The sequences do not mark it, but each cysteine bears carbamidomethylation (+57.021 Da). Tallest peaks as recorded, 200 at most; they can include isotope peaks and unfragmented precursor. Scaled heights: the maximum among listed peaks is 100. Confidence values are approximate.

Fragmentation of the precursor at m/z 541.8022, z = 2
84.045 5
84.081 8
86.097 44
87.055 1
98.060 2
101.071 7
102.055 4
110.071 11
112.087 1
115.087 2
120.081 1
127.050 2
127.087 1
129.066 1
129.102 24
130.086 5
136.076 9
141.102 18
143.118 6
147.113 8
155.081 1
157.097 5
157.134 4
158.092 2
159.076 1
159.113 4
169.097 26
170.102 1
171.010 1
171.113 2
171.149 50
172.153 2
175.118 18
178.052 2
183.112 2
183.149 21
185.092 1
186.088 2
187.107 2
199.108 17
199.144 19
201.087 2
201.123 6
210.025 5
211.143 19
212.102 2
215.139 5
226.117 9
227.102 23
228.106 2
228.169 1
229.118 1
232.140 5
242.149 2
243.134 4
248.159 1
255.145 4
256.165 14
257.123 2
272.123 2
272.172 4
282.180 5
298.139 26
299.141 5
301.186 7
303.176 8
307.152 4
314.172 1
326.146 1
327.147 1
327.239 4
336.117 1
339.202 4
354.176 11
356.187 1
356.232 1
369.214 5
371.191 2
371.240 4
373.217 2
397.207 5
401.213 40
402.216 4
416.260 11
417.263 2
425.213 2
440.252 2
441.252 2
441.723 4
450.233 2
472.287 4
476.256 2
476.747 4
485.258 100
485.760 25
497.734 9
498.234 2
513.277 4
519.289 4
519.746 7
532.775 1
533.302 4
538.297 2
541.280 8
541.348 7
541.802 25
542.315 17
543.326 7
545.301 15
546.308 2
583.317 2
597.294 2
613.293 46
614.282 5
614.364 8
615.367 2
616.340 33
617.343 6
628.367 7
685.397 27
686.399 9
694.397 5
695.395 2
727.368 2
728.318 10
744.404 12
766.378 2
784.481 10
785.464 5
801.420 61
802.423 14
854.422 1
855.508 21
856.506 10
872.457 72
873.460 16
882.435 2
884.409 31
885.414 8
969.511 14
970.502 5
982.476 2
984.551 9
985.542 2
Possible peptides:
1) LPAGQAELAGR, probability 0.99
Chemical formula: C46H79N15O15 | Theoretical neutral mass: 1081.5880 Da | Error: +1.7 ppm | Backbone bonds with an ion: 10 of 10 | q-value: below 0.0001 | Protein match: Uncharacterized protein (RAM_03630, A0A9R0NRD3) | Residues: 179-189 | Organism: Amycolatopsis mediterranei | Neutral mass: 1081.590 Da | Order taken from the database: none
Peak identities: 175.118 y1 +R; 232.140 y2 +G; 303.176 y3 +A; 416.260 y4 +L; 545.301 y5 +E; 616.340 y6 +A; 744.404 y7 +Q; 801.420 y8 +G; 401.213 y8^2; 872.457 y9 +A; 969.511 y10 +P; 485.258 y10^2; 211.143 b2 +LP; 282.180 b3 +A; 339.202 b4 +G; 538.297 b6 +QA; 158.092 y1-NH3; 727.368 y7-NH3; 476.256 y10-H2O^2; 476.747 y10-NH3^2; 450.233 b5-NH3; 183.149 a2; 541.802 prec^2; 129.066 internal-AG; 141.102 internal-PA-CO; 169.097 internal-PA; 186.088 internal-GQ; 201.087 internal-AE; 215.139 internal-EL-CO; 226.117 internal-PAG; 242.149 internal-LAG; 243.134 internal-EL; 257.123 internal-AGQ; 314.172 internal-AEL; 354.176 internal-PAGQ; 371.191 internal-ELAG; 425.213 internal-PAGQA; 84.045 Imm-E-H2O; 86.097 Imm-L/I; 101.071 Imm-Q; 102.055 Imm-E; 112.087 Imm-R-NH3; 170.102 internal-PA isotope; 417.263 y4 isotope; 485.760 y10^2 isotope; 546.308 y5 isotope; 617.343 y6 isotope; 802.423 y8 isotope; 873.460 y9 isotope

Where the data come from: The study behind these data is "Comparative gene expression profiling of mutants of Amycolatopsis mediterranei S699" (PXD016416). Species: Amycolatopsis mediterranei S699. Sample conditions: material: cells. The sample was digested using trypsin. The mass spectrometer used for acquisition was Q Exactive.